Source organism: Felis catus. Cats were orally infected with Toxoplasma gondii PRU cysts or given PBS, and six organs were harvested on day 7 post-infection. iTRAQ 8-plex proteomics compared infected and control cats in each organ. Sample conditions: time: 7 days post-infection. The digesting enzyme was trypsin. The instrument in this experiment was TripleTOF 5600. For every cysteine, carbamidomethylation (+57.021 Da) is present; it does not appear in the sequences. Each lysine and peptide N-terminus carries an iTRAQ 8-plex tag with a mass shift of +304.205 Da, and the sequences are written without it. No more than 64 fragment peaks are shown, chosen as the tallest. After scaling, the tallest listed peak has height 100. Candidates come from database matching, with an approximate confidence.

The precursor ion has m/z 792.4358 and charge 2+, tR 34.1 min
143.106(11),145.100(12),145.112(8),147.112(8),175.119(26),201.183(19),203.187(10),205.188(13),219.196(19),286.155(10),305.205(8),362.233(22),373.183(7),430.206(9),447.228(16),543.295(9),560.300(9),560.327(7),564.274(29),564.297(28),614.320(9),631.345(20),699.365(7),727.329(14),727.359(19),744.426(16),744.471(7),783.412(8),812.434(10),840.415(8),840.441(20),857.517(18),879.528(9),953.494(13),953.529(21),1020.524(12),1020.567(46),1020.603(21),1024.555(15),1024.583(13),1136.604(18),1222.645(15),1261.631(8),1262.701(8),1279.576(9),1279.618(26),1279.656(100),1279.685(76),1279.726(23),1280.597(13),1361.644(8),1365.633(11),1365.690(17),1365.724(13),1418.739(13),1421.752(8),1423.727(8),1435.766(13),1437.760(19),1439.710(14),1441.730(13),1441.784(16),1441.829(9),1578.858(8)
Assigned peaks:
m/z 175.119: y1
m/z 447.228: y4
m/z 631.345: y6
m/z 744.426: y7
m/z 857.517: y8
m/z 1020.567: y9
m/z 1222.645: y11
m/z 362.233: b1
m/z 564.297: b3
m/z 727.359: b4
m/z 840.441: b5
m/z 953.529: b6
m/z 1024.555: b7
m/z 286.155: y2-NH3
m/z 373.183: y3-NH3
m/z 430.206: y4-NH3
m/z 543.295: y5-NH3
m/z 614.320: y6-NH3
Likeliest peptide: GSDYLIALGSQR
Confidence: secure
Modifications: only the fixed ones | Calculated monoisotopic mass: 1582.8622 Da | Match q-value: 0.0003 | Protein match: Pyridoxal kinase (PDXK, A0ABI7XNQ4) | Protein's organism: Felis catus | Neutral mass: 1582.857 Da